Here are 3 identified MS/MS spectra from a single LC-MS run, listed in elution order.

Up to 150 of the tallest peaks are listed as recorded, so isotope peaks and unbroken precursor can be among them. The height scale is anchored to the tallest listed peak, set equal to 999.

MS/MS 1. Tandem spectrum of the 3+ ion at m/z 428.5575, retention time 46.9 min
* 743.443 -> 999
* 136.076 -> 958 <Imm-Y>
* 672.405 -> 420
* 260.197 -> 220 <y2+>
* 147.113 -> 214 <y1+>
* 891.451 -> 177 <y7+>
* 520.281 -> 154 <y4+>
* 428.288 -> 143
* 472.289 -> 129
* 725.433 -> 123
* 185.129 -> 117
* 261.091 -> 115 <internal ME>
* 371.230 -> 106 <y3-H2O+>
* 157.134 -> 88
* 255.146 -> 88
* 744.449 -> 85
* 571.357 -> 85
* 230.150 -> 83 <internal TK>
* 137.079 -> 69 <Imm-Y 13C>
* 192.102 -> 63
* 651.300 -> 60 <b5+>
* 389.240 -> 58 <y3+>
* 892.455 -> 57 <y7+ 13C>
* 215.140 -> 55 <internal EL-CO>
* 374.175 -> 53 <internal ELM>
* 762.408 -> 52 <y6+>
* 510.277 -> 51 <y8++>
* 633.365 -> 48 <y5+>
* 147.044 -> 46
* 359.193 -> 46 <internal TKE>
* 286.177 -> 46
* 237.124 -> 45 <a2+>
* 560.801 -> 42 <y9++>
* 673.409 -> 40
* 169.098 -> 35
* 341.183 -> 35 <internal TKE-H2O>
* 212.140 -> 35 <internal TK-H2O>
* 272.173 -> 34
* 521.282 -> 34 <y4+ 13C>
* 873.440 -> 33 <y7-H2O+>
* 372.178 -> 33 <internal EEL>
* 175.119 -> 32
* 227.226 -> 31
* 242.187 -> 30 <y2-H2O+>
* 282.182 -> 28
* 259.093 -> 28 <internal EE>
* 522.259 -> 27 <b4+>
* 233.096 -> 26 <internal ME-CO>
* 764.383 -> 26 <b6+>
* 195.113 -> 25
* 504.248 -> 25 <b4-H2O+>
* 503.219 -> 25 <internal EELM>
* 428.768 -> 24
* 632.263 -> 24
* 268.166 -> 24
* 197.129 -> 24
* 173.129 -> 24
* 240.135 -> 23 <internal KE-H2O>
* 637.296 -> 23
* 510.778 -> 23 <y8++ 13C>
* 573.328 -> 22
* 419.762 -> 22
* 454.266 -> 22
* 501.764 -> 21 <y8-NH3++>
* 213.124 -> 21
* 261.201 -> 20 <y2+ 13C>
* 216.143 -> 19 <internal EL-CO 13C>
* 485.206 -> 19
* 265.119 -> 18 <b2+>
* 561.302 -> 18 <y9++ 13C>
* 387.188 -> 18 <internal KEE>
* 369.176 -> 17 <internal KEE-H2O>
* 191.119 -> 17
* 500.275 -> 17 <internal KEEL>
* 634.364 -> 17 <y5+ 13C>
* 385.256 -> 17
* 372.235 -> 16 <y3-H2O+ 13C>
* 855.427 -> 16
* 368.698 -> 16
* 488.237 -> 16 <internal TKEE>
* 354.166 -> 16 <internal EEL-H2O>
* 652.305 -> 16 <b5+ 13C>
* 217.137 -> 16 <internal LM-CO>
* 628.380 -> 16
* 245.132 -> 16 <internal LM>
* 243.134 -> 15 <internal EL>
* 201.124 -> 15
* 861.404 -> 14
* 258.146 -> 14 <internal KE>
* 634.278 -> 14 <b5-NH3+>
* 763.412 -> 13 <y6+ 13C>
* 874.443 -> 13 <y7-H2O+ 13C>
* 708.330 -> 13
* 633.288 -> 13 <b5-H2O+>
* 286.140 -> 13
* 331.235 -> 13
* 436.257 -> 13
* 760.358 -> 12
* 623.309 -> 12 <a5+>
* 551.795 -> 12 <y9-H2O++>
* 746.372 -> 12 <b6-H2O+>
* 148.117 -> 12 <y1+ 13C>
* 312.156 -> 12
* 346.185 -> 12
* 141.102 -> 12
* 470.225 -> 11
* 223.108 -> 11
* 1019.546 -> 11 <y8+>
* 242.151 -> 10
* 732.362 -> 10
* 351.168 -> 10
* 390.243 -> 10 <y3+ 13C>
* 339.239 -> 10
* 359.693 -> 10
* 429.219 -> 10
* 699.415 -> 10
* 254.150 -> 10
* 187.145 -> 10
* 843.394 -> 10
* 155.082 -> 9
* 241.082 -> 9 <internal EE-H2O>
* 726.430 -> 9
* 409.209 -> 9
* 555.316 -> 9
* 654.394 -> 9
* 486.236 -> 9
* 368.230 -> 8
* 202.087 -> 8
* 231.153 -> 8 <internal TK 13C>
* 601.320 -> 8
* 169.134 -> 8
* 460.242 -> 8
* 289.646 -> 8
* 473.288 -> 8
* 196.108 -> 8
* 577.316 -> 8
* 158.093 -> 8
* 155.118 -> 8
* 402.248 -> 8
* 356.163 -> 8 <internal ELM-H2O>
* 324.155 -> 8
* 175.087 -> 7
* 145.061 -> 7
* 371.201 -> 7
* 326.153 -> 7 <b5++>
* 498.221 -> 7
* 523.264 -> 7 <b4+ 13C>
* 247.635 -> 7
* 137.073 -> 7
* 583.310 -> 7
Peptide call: YTKEELMEIK
How sure: 99%
Alternatives: -
Molecular formula: C57H94N12O19S | Monoisotopic mass: 1282.6479 Da | Error: +2.2 ppm | Explained intensity: 51% | Organism: Danio rerio

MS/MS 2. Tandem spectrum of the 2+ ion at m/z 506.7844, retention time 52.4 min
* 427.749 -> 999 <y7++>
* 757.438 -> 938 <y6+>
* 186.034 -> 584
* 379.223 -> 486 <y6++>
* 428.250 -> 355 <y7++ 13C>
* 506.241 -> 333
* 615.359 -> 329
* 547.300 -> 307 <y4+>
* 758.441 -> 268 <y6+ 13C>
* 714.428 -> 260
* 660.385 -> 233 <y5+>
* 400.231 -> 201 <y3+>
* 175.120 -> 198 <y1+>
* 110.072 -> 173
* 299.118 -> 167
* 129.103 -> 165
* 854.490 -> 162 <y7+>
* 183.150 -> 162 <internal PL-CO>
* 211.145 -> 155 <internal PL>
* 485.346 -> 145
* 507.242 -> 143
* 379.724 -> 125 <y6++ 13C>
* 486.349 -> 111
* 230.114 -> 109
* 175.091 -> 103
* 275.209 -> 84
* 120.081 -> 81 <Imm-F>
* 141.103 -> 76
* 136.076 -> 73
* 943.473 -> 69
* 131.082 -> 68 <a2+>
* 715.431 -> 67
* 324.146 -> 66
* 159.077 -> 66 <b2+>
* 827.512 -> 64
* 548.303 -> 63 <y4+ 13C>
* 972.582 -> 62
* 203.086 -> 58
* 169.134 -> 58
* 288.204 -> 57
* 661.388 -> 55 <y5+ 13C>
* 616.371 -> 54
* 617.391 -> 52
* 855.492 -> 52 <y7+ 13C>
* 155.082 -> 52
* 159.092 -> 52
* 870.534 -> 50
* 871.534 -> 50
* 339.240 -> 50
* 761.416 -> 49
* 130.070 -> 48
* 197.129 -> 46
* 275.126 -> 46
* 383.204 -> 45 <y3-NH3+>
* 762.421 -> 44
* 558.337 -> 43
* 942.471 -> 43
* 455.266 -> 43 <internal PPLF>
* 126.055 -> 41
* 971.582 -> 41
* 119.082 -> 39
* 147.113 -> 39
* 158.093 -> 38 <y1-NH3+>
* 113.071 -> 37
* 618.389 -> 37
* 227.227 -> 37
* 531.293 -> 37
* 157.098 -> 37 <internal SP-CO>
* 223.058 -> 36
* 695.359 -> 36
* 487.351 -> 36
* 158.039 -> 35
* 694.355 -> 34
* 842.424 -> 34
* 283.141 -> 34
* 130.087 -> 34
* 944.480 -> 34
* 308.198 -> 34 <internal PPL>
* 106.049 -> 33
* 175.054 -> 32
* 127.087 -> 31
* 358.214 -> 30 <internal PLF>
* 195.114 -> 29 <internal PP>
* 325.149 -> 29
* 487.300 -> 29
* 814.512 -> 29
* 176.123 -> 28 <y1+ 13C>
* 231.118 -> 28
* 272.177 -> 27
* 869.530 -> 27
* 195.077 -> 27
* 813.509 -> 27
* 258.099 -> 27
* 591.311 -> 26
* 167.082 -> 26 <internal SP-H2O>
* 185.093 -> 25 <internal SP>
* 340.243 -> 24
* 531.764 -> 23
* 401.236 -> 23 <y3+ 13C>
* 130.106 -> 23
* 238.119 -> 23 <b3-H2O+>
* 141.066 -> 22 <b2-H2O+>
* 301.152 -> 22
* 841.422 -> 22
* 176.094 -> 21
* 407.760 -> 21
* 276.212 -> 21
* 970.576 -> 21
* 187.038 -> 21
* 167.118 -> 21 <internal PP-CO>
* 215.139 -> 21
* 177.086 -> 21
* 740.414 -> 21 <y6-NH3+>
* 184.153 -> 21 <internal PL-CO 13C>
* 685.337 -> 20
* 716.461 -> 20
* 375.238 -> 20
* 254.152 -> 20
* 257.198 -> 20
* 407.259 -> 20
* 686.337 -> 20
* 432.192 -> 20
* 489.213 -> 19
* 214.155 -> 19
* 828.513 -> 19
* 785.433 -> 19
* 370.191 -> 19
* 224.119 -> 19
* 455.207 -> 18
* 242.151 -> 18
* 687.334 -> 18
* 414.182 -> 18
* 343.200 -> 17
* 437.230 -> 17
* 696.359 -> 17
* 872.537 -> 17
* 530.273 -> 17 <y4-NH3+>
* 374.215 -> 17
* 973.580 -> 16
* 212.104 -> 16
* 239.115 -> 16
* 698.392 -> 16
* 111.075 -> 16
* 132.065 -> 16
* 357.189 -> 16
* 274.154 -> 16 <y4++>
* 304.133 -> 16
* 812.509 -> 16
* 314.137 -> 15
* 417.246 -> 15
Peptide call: ASPPLFPQR
How sure: 99%
Alternatives: -
Molecular formula: C47H73N13O12 | Monoisotopic mass: 1011.5502 Da | Error: +4.0 ppm | Explained intensity: 48% | Organism: Danio rerio
Likely also present: MATQLTGPVMPIKK (3+), giving y1+ 147.11, b2+ 203.09, y2+ 275.21, b3+ 304.13, b4+ 432.19, y4+ 485.35, y7+ 812.51, y8+ 869.53, y9+ 970.58

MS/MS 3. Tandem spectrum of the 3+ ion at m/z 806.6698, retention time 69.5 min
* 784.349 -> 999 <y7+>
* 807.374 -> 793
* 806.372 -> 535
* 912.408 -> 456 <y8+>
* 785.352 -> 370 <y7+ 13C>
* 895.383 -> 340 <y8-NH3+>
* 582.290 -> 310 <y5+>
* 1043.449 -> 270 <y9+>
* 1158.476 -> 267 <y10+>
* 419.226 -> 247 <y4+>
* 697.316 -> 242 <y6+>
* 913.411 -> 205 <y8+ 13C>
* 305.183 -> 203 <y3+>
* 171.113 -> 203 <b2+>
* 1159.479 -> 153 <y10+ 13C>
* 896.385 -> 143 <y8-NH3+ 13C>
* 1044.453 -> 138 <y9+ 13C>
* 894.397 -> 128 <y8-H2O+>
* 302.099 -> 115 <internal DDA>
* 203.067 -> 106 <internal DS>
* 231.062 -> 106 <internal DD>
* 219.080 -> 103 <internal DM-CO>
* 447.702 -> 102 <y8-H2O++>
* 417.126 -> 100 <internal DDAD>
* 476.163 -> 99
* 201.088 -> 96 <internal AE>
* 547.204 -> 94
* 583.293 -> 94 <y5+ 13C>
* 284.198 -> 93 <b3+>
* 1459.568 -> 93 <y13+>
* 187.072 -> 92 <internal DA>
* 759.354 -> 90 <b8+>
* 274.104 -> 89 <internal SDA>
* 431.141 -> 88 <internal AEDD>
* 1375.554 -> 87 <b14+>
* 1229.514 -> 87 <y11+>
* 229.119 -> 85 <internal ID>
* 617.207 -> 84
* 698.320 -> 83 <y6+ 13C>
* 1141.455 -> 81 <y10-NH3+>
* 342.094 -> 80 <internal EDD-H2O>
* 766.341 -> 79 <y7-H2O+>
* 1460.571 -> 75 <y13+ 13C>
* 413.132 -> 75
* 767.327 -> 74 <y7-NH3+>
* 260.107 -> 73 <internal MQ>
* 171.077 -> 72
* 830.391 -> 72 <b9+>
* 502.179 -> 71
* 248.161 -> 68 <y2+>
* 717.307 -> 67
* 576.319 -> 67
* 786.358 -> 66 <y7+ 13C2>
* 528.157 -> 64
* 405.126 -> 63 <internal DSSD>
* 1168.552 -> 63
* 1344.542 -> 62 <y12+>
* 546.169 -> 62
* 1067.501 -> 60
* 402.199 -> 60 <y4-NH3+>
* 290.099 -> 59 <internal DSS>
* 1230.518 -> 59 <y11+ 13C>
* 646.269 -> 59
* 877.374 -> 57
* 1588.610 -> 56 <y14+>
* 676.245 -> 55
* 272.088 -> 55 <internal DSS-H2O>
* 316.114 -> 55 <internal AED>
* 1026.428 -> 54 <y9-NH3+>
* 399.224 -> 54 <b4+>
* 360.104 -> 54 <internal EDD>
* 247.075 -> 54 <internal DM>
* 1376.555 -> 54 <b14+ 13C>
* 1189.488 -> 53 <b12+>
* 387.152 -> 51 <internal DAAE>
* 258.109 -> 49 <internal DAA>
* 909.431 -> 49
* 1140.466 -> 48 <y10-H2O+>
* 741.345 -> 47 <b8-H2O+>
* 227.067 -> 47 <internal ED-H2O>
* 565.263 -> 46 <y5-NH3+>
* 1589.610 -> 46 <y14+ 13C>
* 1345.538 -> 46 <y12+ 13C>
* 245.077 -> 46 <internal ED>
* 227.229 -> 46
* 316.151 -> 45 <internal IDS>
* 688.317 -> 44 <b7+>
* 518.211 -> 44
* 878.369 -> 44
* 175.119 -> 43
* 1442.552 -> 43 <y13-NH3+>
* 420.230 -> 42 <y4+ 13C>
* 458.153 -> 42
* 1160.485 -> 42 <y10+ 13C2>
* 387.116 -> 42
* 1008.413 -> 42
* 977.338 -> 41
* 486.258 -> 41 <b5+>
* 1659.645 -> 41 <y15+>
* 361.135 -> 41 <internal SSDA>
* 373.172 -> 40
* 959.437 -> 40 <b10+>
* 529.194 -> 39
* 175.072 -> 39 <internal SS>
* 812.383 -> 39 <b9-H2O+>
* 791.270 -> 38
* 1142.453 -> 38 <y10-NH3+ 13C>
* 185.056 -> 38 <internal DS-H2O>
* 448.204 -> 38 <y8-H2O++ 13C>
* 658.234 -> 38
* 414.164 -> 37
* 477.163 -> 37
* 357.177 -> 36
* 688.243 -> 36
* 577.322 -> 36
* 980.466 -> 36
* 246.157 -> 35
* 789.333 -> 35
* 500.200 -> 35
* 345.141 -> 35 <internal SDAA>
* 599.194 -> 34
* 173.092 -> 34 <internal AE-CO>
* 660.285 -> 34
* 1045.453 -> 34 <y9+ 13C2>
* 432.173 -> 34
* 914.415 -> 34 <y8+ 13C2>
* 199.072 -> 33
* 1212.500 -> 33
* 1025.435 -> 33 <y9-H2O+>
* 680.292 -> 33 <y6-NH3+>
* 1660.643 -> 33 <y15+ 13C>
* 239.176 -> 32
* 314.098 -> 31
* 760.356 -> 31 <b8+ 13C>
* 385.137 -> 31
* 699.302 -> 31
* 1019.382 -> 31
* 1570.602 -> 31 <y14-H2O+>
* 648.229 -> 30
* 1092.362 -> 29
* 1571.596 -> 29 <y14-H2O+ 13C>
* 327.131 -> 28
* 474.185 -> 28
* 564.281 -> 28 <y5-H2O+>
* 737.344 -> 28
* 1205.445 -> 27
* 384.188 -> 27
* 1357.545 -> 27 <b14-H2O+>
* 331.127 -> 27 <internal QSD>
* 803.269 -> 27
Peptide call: GIIDSSDAAEDDADMQSDYNGTK
How sure: 99%
Alternatives: -
Molecular formula: C96H148N26O45S | Monoisotopic mass: 2416.9813 Da | Error: +2.6 ppm | Explained intensity: 71% | Organism: Danio rerio

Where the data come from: The sample material stems from Danio rerio. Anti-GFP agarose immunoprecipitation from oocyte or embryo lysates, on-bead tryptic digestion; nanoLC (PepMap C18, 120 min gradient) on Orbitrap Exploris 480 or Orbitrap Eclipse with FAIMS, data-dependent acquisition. The enzyme used for digestion was trypsin. Fragmentation was carried out by HCD.